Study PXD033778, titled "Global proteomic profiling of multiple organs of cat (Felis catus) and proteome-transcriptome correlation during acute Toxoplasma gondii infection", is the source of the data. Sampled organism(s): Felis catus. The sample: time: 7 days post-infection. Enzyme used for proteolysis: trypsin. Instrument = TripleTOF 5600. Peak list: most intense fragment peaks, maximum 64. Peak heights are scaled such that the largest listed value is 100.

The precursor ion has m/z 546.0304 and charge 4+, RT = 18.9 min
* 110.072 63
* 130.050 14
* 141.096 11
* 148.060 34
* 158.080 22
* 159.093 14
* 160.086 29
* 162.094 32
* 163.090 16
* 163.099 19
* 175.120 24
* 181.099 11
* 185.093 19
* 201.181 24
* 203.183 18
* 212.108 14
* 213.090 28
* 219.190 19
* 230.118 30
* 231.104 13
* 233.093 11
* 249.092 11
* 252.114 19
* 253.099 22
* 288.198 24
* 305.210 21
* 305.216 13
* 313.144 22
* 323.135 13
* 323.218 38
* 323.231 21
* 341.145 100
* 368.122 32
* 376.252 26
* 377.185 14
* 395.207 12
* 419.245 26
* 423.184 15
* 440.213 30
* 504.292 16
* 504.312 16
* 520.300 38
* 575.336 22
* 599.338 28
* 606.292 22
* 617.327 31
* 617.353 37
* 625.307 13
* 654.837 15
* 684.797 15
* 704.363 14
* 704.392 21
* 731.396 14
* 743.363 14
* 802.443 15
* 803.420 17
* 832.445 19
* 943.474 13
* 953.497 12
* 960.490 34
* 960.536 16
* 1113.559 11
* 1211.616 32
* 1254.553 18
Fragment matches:
- y1, 175.120
- y2, 288.198
- y3, 419.245
- y4, 520.300
- y5, 617.353
- y6, 731.396
- y7, 802.443
- b1, 376.252
- b2, 504.312
- b3, 575.336
- b4, 704.392
- b5, 832.445
- b6, 960.490
- b8, 1211.616
- b9++, 654.837
- y5-H2O, 599.338
- y9-NH3, 953.497
- b6-NH3, 943.474
- imm(H), 110.072
- cleaved tag, 305.216
Interpretation: (+304.21)-AQAEQQHNPAANPTMIR [secure, 99%]
PTMs: an iTRAQ 8-plex tag on the N-terminus
Formula: C84[13C]7H149N30[15N]O29S
Precursor mass error: -6.3 ppm
Share of listed intensity explained: 34%
Neutral mass: 2180.092 Da